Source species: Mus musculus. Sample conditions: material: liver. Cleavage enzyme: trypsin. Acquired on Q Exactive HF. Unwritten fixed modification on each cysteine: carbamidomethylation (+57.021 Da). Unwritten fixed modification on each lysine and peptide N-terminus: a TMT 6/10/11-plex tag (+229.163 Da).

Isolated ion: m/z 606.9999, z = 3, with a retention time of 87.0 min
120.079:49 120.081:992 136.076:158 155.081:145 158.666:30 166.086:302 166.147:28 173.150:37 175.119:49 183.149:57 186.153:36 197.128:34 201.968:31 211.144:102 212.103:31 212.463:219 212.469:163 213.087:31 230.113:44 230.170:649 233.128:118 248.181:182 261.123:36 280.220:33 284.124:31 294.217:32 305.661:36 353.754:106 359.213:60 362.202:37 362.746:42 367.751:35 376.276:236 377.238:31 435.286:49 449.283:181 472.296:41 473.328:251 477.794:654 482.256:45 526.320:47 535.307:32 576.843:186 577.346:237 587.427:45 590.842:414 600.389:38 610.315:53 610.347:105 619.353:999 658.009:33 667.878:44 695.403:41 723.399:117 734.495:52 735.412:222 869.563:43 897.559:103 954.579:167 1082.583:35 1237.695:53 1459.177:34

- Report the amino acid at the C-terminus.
  F = phenylalanine.

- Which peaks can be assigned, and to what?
  166.086 -> y1 +F; 587.427 -> b1 +K; 294.217 -> b1²⁺; 734.495 -> b2 +F; 367.751 -> b2²⁺; 897.559 -> b3 +Y; 449.283 -> b3²⁺; 954.579 -> b4 +G; 477.794 -> b4²⁺; 526.320 -> b5²⁺ +P; 590.842 -> b6²⁺ +E; 1237.695 -> b7 +G; 619.353 -> b7²⁺; 667.878 -> b8²⁺ +P; 610.347 -> b7-H2O²⁺; 869.563 -> a3; 155.081 -> internal GP; 233.128 -> internal PY-CO; 261.123 -> internal PY; 284.124 -> internal GPE; 120.081 -> imm. F; 136.076 -> imm. Y; 230.170 -> whole tag

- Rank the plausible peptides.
  KFYGPEGPYGVF (confidence 0.99)

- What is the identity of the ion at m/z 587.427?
  The peak at m/z 587.427 is the ion b1, which here means the first residue (K), charge 1+.

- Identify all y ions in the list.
  y1.

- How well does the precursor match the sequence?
  Theory gives m/z 606.9992; the error is then +1.1 ppm.

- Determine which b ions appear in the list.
  b1, b2, b3, b4, b5, b6, b7 and b8.